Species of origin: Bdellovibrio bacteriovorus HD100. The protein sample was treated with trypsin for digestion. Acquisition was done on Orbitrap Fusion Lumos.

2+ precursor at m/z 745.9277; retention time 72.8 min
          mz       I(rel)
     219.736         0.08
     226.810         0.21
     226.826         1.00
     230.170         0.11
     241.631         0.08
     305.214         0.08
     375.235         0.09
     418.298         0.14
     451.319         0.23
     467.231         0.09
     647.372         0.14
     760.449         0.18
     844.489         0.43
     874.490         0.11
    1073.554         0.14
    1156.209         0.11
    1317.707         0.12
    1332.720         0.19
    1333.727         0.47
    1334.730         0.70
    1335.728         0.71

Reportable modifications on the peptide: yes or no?
Reportable modification: yes; a TMTpro tag on the N-terminus.

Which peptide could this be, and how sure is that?
(tmtpro)-LNDINLESIR
Probability correct: 0.99
Competing matches: none found

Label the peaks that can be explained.
375.235 y3, 844.489 y7, 1073.554 y9, 418.298 b1, 647.372 b3, 760.449 b4, 874.490 b5, 305.214 tag ion

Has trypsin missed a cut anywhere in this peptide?
No missed cleavages.

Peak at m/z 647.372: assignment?
Ion: b3. m/z: 647.372. Corresponds to the first 3 residues (LND), charge 1+.

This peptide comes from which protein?
Long-chain fatty-acid-CoA ligase (Bd0279, Q6MR22), residues 260 to 269.